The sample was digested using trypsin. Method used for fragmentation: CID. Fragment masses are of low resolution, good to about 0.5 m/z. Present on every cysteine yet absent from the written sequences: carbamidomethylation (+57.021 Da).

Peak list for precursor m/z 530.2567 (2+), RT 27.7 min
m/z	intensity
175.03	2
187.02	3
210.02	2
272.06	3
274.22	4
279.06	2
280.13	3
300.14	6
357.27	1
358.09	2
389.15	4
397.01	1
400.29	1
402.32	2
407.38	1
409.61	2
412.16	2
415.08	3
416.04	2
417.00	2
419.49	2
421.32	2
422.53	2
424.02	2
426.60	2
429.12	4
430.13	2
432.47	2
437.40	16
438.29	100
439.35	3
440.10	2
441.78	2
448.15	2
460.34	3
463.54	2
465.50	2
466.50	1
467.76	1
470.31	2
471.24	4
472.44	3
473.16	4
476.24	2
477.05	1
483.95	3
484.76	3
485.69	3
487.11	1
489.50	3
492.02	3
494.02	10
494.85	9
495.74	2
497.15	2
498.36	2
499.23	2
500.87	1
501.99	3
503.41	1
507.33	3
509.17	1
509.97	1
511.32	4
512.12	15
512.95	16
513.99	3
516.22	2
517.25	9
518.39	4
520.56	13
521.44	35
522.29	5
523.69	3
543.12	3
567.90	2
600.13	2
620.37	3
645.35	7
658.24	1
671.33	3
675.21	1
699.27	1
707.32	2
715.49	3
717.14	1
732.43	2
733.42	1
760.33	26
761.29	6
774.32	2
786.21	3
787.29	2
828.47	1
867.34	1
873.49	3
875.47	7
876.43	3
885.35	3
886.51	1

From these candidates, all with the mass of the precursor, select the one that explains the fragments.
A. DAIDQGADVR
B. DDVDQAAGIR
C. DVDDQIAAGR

Candidate A, DAIDQGADVR. b and y ions matched in the spectrum: 18 for A, 7 for B and 5 for C.

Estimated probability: 99%
What each peak is:
* 175.03 = y1
* 187.02 = b2
* 272.06 = a3
* 274.22 = y2
* 300.14 = b3
* 389.15 = y3
* 415.08 = b4
* 437.40 = y8(2+)
* 460.34 = y4
* 499.23 = y5-18
* 517.25 = y5
* 518.39 = y5 13C
* 521.44 = prec-18(2+)
* 645.35 = y6
* 671.33 = b7
* 760.33 = y7
* 761.29 = y7 13C
* 873.49 = y8
* 885.35 = b9
* 886.51 = b9 13C